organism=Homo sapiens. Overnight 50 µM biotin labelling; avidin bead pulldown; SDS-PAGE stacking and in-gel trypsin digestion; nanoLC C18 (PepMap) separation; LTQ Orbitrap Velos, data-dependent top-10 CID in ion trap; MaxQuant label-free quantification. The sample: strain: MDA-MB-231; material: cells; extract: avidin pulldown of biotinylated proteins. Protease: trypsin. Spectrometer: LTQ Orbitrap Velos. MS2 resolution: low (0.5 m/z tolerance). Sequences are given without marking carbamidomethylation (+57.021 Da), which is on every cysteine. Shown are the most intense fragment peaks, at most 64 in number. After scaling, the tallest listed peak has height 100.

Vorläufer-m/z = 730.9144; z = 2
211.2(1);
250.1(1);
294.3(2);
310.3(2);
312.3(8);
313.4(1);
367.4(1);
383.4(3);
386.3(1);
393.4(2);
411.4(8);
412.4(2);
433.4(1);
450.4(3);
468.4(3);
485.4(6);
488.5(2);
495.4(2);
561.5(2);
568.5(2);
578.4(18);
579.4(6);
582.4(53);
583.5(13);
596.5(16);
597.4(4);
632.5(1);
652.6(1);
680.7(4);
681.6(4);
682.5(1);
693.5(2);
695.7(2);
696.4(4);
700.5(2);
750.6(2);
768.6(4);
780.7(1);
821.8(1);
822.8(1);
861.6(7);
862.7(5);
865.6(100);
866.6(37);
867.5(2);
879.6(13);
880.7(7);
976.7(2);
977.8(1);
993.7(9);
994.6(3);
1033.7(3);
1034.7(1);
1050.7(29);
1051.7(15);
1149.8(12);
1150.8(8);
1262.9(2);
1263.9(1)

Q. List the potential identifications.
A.
  LVVVKLNGGLGTSM[Oxidation]G [0.90]

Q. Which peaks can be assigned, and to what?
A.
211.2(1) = ?;
250.1(1) = ?;
294.3(2) = b3-H2O;
310.3(2) = ?;
312.3(8) = b3;
313.4(1) = ?;
367.4(1) = ?;
383.4(3) = a4;
386.3(1) = ?;
393.4(2) = b4-H2O;
411.4(8) = ?;
412.4(2) = ?;
433.4(1) = ?;
450.4(3) = y5-H2O;
468.4(3) = y5;
485.4(6) = ?;
488.5(2) = ?;
495.4(2) = ?;
561.5(2) = ?;
568.5(2) = ?;
578.4(18) = ?;
579.4(6) = ?;
582.4(53) = ?;
583.5(13) = ?;
596.5(16) = ?;
597.4(4) = ?;
632.5(1) = ?;
652.6(1) = ?;
680.7(4) = ?;
681.6(4) = ?;
682.5(1) = ?;
693.5(2) = ?;
695.7(2) = ?;
696.4(4) = ?;
700.5(2) = ?;
750.6(2) = ?;
768.6(4) = ?;
780.7(1) = ?;
821.8(1) = ?;
822.8(1) = ?;
861.6(7) = ?;
862.7(5) = ?;
865.6(100) = ?;
866.6(37) = ?;
867.5(2) = ?;
879.6(13) = ?;
880.7(7) = ?;
976.7(2) = b10-NH3;
977.8(1) = b10-NH3+i;
993.7(9) = b10;
994.6(3) = b10+i;
1033.7(3) = ?;
1034.7(1) = ?;
1050.7(29) = y11 or b11;
1051.7(15) = ?;
1149.8(12) = y12;
1150.8(8) = y12+i;
1262.9(2) = ?;
1263.9(1) = ?

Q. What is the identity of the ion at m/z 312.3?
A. m/z 312.3 = b3; the first 3 residues (LVV), charge 1+.

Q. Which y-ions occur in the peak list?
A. y5 and y12.

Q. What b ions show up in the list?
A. b3 and b10.